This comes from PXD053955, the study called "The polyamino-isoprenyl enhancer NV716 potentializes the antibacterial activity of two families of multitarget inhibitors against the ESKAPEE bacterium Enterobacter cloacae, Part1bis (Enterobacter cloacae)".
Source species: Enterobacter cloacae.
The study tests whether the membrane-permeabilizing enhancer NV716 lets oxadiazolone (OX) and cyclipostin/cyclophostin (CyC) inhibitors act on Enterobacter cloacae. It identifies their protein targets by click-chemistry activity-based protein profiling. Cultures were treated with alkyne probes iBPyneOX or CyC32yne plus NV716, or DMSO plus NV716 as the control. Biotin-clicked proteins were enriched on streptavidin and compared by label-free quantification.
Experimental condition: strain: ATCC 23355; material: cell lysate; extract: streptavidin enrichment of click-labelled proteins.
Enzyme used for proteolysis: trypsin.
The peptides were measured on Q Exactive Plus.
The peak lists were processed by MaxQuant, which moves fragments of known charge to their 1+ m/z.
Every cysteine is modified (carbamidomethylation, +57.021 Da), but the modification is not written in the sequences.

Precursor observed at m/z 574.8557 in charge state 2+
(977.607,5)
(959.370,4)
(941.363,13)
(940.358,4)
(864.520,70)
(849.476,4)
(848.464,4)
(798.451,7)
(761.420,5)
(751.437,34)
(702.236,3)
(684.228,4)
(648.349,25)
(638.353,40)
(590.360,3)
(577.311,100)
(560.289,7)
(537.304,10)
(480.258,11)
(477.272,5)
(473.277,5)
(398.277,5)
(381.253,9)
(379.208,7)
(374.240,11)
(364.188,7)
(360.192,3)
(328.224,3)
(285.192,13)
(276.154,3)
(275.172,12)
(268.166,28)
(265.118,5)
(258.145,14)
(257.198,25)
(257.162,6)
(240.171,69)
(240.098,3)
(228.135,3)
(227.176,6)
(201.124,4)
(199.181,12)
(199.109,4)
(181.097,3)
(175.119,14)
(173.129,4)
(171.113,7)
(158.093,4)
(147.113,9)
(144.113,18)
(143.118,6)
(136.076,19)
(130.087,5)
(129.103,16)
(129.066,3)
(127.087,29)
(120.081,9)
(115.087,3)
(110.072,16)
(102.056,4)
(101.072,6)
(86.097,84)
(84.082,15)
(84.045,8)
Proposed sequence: K[Carbamyl]ILITYVQK
ID confidence: 90%
Modifications: carbamylation on K1
Formula: C54H93N13O14
Mass error: +0.3 ppm
Bonds covered: 8 of 8
Protein match: DEAD/DEAH box helicase family protein (HWQ14_10605, A0A7H8UE78)
Location: 127-135
Neutral mass: 1147.697 Da
Order not shown by the fragments: none
Assigned peaks:
| m/z | ion |
|---|---|
| 86.10 | Imm-L/I |
| 864.52 | y7 |
| 638.35 | y5 |
| 751.44 | y6 |
| 268.17 | b2-NH3 |
| 257.20 | a2 |
| 136.08 | Imm-Y |
| 144.11 | a1 |
| 129.10 | y1-H2O |
| 84.08 | Imm-K-NH3 |
| 258.15 | y2-NH3 |
| 285.19 | b2 |
| 275.17 | y2 |
| 199.18 | internal IL-CO |
| 374.24 | y3 |
| 537.30 | y4 |
| 147.11 | y1 |
| 381.25 | b3-NH3 |
| 84.05 | Imm-Q-NH3 |
| 364.19 | internal TYV |
| 257.16 | y2-H2O |
| 227.18 | internal IL |
| 101.07 | Imm-Q |
| 477.27 | internal ITYV |
| 130.09 | y1-NH3 |
| 398.28 | b3 |
| 265.12 | internal TY |
| 977.61 | y8 |
| 228.14 | internal VQ |
| 328.22 | internal LIT |